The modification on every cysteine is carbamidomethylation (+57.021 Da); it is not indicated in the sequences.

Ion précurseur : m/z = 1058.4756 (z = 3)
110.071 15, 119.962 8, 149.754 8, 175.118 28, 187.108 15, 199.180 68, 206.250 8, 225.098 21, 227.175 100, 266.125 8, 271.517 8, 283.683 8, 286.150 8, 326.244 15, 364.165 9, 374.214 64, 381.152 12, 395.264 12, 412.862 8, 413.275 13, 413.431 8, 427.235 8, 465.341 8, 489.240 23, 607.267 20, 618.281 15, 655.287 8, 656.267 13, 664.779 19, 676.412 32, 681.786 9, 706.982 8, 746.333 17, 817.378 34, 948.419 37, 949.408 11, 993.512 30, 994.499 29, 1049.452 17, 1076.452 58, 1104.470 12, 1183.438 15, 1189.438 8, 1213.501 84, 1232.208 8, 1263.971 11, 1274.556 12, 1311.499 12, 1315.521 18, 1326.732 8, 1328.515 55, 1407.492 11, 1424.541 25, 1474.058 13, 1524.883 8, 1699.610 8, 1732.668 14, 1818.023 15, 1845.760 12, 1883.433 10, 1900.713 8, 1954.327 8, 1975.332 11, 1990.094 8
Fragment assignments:
110.071	imm(H)
175.118	y(1)
187.108	VS internal
199.180	a(2)
227.175	b(2)
266.125	HQ internal
286.150	y(2)-NH3
326.244	b(3)
374.214	y(3)
381.152	N[+0.9840]HQ internal
395.264	b(4)-H2O
413.275	b(4)
489.240	y(4)
607.267	y(10)++
618.281	y(5)
656.267	y(11)-NH3++
664.779	y(11)++
746.333	y(6)
817.378	y(7)
948.419	y(8)
Candidate sequences:
1) LLVSMCQGNRDENQSIN[+0.9840]HQMAQEDAQR, 60%
2) LLVSMCQGNRDEN[+0.9840]QSINHQMAQEDAQR, 10%
3) LLVSMCQGN[+0.9840]RDENQSINHQMAQEDAQR, 5%
4) LLVSMCQGNRDENQ[+0.9840]SINHQMAQEDAQR, 5%
Measured neutral mass: 3172.405 Da

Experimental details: This one is from Homo sapiens. Recorded for this sample: clinical group: histologically normal; time: adult; material: ovary; extract: basic reversed-phase peptide fractionation; method: basic reversed-phase fractionation, LTQ Orbitrap Elite; fraction: 12. Enzyme: trypsin. The fragments were produced by HCD.